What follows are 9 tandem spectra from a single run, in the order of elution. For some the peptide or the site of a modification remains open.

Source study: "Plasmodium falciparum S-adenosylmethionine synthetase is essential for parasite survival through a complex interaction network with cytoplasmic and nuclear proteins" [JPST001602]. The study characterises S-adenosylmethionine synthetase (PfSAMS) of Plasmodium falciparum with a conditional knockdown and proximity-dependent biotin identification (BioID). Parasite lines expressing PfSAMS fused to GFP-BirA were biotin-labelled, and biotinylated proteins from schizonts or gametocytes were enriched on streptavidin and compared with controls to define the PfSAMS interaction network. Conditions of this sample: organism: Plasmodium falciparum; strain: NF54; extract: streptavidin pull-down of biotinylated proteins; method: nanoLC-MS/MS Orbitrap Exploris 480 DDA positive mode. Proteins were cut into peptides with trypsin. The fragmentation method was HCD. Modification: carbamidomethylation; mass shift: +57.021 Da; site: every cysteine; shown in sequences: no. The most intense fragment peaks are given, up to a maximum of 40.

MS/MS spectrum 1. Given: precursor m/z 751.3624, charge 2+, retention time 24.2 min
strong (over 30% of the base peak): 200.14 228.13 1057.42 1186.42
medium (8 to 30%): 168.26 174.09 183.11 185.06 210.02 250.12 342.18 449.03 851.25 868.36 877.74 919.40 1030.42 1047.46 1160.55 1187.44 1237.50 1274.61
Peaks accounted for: {"200.14": "a2", "228.13": "b2", "342.18": "b3", "919.40": "y8", "1030.42": "y9-NH3", "1047.46": "y9", "1160.55": "y10"}
Best match: NINIQDDANDLEK (confidence 90%)

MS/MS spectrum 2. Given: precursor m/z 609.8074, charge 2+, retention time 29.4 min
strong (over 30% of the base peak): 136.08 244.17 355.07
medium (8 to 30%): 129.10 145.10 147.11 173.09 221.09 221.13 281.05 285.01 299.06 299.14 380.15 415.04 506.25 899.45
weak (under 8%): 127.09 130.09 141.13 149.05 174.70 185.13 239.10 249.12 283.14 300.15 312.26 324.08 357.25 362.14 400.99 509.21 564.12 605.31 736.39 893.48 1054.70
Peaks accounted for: {"129.10": "y1-H2O", "130.09": "y1-NH3", "136.08": "Imm-Y", "145.10": "a2", "147.11": "y1", "173.09": "b2", "244.17": "y2", "357.25": "y3", "362.14": "YDT-H2O internal", "380.15": "YDT internal", "736.39": "y6", "899.45": "y7"}
Best match: ATFYDTYIPK (confidence 99%)

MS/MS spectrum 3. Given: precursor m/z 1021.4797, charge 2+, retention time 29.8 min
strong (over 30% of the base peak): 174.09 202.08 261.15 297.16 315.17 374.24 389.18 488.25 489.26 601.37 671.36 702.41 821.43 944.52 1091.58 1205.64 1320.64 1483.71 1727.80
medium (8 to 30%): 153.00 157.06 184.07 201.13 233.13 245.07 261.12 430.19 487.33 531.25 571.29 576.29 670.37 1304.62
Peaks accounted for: {"174.09": "a2", "184.07": "b2-H2O", "201.13": "SI internal", "202.08": "b2", "245.07": "DE internal", "261.15": "y2", "297.16": "b3-H2O", "315.17": "b3", "374.24": "y3", "430.19": "b4", "487.33": "y4", "601.37": "y5", "702.41": "y6", "944.52": "y8", "1091.58": "y9", "1205.64": "y10", "1320.64": "y11", "1483.71": "y12", "1727.80": "y14"}
Best match: NSIDEYDNFNQTNLLNK (confidence 99%)

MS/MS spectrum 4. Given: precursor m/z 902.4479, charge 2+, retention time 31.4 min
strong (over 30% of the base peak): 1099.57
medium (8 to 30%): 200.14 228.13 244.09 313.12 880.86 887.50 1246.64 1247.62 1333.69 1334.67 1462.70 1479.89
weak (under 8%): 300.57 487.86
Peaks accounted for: {"200.14": "a2", "228.13": "b2", "244.09": "NE internal", "887.50": "y8", "1099.57": "y10", "1246.64": "y11", "1333.69": "y12", "1462.70": "y13"}
Best match: NLNESFPDAQLETGLR (confidence 90%)

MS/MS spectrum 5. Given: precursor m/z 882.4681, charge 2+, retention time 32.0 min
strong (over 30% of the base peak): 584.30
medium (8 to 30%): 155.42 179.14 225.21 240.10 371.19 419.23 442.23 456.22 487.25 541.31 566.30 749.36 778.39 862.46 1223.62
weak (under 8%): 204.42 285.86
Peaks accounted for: {"371.19": "b3", "442.23": "b4", "487.25": "y4", "566.30": "y5-H2O", "584.30": "y5", "1223.62": "y10"}
Best match: IEQAVYSIYLPPENK (confidence 90%)

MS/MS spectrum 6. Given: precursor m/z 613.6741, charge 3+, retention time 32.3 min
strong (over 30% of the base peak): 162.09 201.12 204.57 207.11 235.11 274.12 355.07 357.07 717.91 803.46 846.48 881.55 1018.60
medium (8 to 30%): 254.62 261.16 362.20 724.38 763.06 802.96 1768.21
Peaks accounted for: {"201.12": "LS internal", "207.11": "a2", "235.11": "b2", "261.16": "y2", "274.12": "b3-H2O", "362.20": "y3", "717.91": "y13 2+", "802.96": "y15 2+", "803.46": "y15 2+ isotope", "846.48": "y16 2+", "881.55": "y8", "1018.60": "y9"}
Best match: FSGLSTEVHPPLVLTNK (confidence 90%)

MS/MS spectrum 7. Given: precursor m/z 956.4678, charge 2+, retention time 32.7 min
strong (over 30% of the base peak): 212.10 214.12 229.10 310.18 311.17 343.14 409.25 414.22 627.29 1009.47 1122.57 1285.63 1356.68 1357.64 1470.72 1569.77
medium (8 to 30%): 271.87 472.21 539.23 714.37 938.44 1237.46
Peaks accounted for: {"212.10": "PN internal", "214.12": "NV internal", "229.10": "b2", "310.18": "y2", "311.17": "PNV internal", "343.14": "b3", "409.25": "y3", "539.23": "b5-NH3", "627.29": "b6", "1009.47": "y8", "1122.57": "y9", "1285.63": "y10", "1356.68": "y11", "1470.72": "y12", "1569.77": "y13"}
Best match: MPNVNAYIENDEIVYK (confidence 99%)

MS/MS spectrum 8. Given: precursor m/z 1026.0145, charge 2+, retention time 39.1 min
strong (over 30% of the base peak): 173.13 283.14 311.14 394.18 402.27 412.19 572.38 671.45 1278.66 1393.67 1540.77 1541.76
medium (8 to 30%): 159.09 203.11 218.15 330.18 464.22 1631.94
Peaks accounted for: {"218.15": "y2", "283.14": "a2", "311.14": "b2", "394.18": "b3-H2O", "402.27": "y4", "412.19": "b3", "572.38": "y6", "671.45": "y7", "1278.66": "y12", "1540.77": "y14"}
Best match: YFTVFDYDNQSVGIALAK (confidence 90%)

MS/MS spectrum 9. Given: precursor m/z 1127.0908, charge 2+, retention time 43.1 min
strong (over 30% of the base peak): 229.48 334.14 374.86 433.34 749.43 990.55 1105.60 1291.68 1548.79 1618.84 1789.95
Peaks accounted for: {"334.14": "b3-H2O", "749.43": "y6", "1105.60": "y9", "1291.68": "y10", "1618.84": "y13"}
Best match: YSTIGLAQQWDQLYQLGLR (confidence 60%)